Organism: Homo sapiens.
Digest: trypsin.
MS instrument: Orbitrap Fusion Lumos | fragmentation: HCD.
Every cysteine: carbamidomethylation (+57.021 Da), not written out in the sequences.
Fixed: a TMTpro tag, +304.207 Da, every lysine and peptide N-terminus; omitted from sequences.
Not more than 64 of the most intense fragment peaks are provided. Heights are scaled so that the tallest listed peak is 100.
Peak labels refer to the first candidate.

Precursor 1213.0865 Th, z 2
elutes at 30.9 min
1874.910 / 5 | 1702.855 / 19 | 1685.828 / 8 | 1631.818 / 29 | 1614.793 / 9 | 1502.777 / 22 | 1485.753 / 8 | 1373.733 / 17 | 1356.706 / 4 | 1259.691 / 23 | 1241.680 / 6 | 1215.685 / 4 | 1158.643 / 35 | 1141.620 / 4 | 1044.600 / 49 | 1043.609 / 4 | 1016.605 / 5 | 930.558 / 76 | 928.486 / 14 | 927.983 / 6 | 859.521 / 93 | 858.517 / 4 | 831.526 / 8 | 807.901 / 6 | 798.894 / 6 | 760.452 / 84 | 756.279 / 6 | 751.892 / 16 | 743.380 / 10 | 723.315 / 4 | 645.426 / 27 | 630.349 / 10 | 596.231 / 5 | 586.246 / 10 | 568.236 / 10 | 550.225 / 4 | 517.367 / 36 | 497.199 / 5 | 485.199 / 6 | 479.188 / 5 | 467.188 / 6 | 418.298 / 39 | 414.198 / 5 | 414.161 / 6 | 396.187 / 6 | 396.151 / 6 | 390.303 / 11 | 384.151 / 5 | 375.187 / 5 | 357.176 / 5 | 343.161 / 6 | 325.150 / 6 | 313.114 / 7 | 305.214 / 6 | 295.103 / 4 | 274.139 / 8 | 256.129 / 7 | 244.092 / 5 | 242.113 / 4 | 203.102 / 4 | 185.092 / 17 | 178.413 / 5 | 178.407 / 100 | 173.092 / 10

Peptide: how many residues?
21 residues in total.

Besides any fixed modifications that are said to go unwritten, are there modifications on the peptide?
Modifications to report: none.

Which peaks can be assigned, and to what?
723.315 is y8, 418.298 is b1, 517.367 is b2, 645.426 is b3, 760.452 is b4, 859.521 is b5, 930.558 is b6, 1044.600 is b7, 1158.643 is b8, 1259.691 is b9, 1373.733 is b10, 1502.777 is b11, 1631.818 is b12, 1702.855 is b13, 1874.910 is b15, 173.092 is y2-H2O, 274.139 is y3-H2O, 375.187 is y4-H2O, 1141.620 is b8-NH3, 1241.680 is b9-H2O, 1356.706 is b10-NH3, 1485.753 is b11-NH3, 1614.793 is b12-NH3, 1685.828 is b13-NH3, 390.303 is a1, 831.526 is a5, 1016.605 is a7, 185.092 is int(TT-H2O), 203.102 is int(TT), 244.092 is int(QD), 343.161 is int(VQD), 414.198 is int(QDVA), 305.214 is whole tag

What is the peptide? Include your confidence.
LVQDVANNTNEEAGDGTTTAT
Chance of being right: 99%

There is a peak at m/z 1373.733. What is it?
The peak at m/z 1373.733 belongs to b10, i.e. the first 10 residues (LVQDVANNTN), charge 1+.

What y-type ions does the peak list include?
y8.

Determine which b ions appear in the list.
b1, b2, b3, b4, b5, b6, b7, b8, b9, b10, b11, b12, b13 and b15.

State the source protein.
60 kDa heat shock protein, mitochondrial (HSPD1, P10809), residues 97 to 117.